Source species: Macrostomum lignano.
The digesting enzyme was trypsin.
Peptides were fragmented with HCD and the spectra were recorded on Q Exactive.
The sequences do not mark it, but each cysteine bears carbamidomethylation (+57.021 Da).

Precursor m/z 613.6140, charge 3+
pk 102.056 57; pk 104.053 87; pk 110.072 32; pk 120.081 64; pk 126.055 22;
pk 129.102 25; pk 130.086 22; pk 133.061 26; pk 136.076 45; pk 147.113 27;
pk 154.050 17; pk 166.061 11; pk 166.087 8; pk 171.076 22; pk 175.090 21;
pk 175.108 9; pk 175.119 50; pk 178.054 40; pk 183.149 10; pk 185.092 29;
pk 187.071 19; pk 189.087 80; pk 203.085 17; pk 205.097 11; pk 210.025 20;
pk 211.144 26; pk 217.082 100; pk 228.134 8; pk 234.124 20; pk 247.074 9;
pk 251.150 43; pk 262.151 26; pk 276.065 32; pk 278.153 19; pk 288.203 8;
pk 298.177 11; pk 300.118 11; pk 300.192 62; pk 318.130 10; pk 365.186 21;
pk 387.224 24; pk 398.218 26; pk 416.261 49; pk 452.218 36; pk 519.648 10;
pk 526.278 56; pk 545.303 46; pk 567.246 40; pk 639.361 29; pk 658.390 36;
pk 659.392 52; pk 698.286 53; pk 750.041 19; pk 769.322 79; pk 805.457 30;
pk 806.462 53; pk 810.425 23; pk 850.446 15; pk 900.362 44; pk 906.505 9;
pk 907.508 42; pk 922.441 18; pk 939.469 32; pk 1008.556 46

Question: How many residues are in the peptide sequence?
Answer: 17 residues in total.

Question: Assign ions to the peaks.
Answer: {"147.11": "y1 +K", "278.15": "y2 +M", "365.19": "y3 +S", "452.22": "y4 +S", "567.25": "y5 +D", "698.29": "y6 +M", "769.32": "y7 +A", "900.36": "y8 +M", "251.15": "b2 +IH", "398.22": "b3 +F", "526.28": "b5 +GA", "639.36": "b6 +L", "810.43": "b8 +NG", "939.47": "b9 +E", "129.10": "y1-H2O", "130.09": "y1-NH3", "922.44": "b9-NH3", "102.06": "Imm-E", "104.05": "Imm-M", "110.07": "Imm-H", "120.08": "Imm-F"}

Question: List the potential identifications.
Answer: IHFGALNGEMAMDSSMK
Reliability: near certain, 99%

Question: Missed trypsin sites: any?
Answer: No, none.

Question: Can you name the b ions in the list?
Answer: b2, b3, b5, b6, b8 and b9.

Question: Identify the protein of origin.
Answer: Vitellogenin domain-containing protein (BOX15_Mlig024341g3, A0A267GF58), residues 3019 to 3035; the same sequence is also encoded elsewhere (other genes: 4).

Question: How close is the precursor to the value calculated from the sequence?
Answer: m/z (calc) = 613.6126; error = +2.2 ppm.